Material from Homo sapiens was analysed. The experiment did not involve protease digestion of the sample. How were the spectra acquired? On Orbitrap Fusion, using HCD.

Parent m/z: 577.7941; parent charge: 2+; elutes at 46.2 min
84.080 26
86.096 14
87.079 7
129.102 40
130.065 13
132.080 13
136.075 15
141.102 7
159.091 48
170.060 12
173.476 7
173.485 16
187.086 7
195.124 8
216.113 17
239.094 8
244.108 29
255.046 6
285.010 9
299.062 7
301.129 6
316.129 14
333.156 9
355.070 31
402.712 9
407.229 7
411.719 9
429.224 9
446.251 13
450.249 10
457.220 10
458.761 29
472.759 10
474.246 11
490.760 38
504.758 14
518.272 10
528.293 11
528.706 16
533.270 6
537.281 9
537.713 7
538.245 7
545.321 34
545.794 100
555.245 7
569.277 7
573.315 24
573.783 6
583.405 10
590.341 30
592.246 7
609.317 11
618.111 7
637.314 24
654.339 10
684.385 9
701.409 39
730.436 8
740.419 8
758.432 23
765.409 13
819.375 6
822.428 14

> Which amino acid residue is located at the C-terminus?
Alanine, written A.

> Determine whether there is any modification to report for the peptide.
Yes, list oxidation on M2.

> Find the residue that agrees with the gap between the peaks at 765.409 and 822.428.
The residue matching the gap of 57.019 is glycine (G), residue mass 57.021.

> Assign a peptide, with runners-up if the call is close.
RM(ox)SFVKGWGA (confident)

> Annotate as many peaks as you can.
84.080 (immonium K-NH3), 159.091 (immonium W), 333.156 (y3), 402.712 (b7-H2O^2), 411.719 (b7^2), 474.246 (b4-CH4SO), 504.758 (b8^2), 518.272 (y5), 533.270 (b9^2), 538.245 (b4), 545.794 (parent-CH4SO^2), 569.277 (parent-NH3^2), 573.315 (b5-CH4SO), 609.317 (a5), 637.314 (b5), 701.409 (b6-CH4SO), 758.432 (b7-CH4SO), 765.409 (b6), 822.428 (b7)

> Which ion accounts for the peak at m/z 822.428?
mz=822.428; ion=b7; description=the first 7 residues (RMSFVKG), charge 1+

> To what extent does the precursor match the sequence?
theoretical_mz=577.7924; error=+2.9 ppm.

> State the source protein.
Mothers against decapentaplegic homolog 5 (SMAD5, Q99717), residues 413 to 422; number of other genes with the same peptide: 4.